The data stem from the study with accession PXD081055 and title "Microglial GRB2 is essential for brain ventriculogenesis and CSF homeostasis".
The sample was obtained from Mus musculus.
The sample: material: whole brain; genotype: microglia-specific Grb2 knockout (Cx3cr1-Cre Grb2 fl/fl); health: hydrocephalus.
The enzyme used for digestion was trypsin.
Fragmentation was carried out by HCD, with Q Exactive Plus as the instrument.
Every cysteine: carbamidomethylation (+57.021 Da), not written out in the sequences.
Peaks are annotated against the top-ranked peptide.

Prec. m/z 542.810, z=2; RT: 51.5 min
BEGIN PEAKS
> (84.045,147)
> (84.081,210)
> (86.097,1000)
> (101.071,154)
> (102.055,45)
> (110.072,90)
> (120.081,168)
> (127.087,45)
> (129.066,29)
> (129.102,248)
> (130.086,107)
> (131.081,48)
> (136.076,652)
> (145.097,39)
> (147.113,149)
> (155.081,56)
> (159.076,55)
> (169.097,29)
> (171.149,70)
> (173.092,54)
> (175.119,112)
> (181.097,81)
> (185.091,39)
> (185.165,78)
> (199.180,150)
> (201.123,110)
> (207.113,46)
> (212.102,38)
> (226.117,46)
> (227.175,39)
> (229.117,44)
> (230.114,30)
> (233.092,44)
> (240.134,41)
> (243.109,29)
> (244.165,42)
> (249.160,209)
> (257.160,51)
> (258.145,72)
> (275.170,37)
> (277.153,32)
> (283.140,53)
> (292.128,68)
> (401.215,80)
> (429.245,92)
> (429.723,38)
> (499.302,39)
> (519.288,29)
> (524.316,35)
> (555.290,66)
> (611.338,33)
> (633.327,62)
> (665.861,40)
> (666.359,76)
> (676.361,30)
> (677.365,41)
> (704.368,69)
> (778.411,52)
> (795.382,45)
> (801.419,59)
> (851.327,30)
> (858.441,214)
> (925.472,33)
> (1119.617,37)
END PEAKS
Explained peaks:
* 175.119 = y1 +R
* 519.288 = y5
* 633.327 = y6 +N
* 704.368 = y7 +A
* 801.419 = y8 +P
* 401.215 = y8^2
* 858.441 = y9 +G
* 429.723 = y9^2
* 227.175 = b2 +LL
* 199.180 = a2
* 226.117 = int GPA
* 240.134 = int SGL-18
* 258.145 = int SGL
* 283.140 = int PAN
* 86.097 = immonium L/I
First choice: LLGPANSGLSR, 99%
Modified residues: none; Elemental formula: C46H81N15O15; Backbone bonds with an ion: 6 of 10; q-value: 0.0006; Protein match: Nucleoside diphosphate kinase homolog 7 (Nme7, Q9QXL8); Residues: 194-204; Organism: Mus musculus; Order not shown by the fragments: S7-S10